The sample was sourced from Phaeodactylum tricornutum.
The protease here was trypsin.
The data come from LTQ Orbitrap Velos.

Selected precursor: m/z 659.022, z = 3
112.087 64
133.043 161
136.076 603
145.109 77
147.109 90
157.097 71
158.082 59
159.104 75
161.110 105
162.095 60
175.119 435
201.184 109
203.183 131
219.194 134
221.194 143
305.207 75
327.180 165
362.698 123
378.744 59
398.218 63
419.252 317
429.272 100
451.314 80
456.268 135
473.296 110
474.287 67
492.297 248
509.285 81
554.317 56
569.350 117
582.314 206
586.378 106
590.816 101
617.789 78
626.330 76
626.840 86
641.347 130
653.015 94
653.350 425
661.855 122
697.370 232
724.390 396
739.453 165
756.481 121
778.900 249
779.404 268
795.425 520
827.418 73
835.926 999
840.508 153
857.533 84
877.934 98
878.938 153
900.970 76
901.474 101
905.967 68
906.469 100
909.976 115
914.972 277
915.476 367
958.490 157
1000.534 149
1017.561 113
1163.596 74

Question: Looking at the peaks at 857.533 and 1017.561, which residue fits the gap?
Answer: The gap comes to 160.028. The residue that fits is cysteine (C) with carbamidomethylation, residue mass 160.031.

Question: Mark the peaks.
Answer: [(112.087, "immonium R-NH3"), (133.043, "immonium C(cam)"), (136.076, "immonium Y"), (175.119, "y1"), (378.744, "y7++"), (419.252, "b1"), (429.272, "y8++"), (456.268, "y4-NH3"), (473.296, "y4"), (509.285, "y9++"), (554.317, "a2"), (569.350, "y5-NH3"), (582.314, "b2"), (586.378, "y5"), (590.816, "y10++"), (626.330, "y11++"), (653.015, "parent-H2O+++"), (653.350, "b3"), (661.855, "y12++"), (697.370, "y13++"), (724.390, "b4"), (739.453, "y7-NH3"), (756.481, "y7"), (778.900, "y14++"), (779.404, "y14++ iso1"), (795.425, "b5"), (840.508, "y8-NH3"), (857.533, "y8"), (900.970, "b14++"), (901.474, "b14++ iso1"), (958.490, "b6"), (1000.534, "y9-NH3"), (1017.561, "y9"), (1163.596, "y10-NH3")]

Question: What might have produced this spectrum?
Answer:
  [+304.2054]-NYAAAYC[+57.0215]TGLLAARR, 99%

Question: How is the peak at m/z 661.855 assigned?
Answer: At m/z 661.855: y12++, corresponding to the last 12 residues (AAYCTGLLAARR), charge 2+.

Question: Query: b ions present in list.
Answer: b1, b2, b3, b4, b5, b6 and b14.